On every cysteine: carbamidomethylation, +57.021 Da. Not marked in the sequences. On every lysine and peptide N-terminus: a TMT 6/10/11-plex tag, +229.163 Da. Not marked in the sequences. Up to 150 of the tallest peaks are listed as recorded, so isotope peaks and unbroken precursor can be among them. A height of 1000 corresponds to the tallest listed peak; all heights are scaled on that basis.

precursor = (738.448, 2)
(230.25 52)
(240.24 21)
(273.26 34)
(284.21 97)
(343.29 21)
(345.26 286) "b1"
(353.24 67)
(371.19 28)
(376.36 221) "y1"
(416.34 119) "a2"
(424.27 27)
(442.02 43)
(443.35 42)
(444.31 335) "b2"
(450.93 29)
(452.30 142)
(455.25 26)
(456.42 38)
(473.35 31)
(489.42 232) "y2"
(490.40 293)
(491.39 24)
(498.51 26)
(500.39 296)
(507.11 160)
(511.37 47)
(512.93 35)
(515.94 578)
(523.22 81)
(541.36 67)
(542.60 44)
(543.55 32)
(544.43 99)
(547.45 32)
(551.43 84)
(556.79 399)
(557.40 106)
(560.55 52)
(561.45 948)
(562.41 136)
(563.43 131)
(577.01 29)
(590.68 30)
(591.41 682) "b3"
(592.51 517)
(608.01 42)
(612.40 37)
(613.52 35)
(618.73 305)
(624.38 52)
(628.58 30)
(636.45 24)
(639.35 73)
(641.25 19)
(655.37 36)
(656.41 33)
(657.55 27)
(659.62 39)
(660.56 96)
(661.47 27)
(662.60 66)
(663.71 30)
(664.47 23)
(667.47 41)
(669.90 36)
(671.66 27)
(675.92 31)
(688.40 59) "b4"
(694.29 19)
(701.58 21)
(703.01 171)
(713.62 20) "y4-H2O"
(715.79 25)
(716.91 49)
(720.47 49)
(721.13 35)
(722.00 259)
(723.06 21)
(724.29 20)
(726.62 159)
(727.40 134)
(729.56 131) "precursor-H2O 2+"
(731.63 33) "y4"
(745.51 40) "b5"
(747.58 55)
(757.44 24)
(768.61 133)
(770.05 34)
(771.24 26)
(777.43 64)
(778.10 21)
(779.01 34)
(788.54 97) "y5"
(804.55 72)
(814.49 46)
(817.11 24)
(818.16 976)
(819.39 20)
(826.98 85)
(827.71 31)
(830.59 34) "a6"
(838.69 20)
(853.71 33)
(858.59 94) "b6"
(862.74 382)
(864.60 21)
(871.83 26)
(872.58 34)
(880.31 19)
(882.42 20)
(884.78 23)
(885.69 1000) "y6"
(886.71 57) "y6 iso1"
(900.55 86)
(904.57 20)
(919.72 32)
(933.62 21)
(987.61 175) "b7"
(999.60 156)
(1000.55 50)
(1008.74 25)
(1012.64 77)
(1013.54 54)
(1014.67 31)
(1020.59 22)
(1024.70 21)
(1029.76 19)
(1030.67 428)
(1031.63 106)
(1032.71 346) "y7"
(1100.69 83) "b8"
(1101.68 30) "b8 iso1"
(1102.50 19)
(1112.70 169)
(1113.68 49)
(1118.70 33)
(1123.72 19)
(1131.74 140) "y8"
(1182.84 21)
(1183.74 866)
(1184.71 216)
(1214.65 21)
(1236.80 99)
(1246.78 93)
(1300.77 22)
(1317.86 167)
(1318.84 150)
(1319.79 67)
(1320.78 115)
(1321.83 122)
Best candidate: DVFPGIELK
Estimated probability: 99%
PTMs: only the fixed ones | Elemental formula: C64[13C]8H116N12[15N]2O18 | Monoisotopic mass: 1474.8801 Da | Bonds covered: 8 of 8 | Organism: Homo sapiens | Precursor neutral mass: 1474.881 Da | Stretches of unproven order: none

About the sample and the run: Sample origin: Homo sapiens. The sample: run type: fraction series; strain: Jurkat; material: cells; health: T-cell acute lymphoblastic leukemia cell line; time: 4 hours; tmt channels: vehicle (DMSO) x3, ALV1 1 µM, ALV2 1 µM; fraction: 15. Enzyme: trypsin. Fragmentation was carried out by CID, with Orbitrap Fusion Lumos as the instrument. Fragment masses are of low resolution, good to about 0.5 m/z.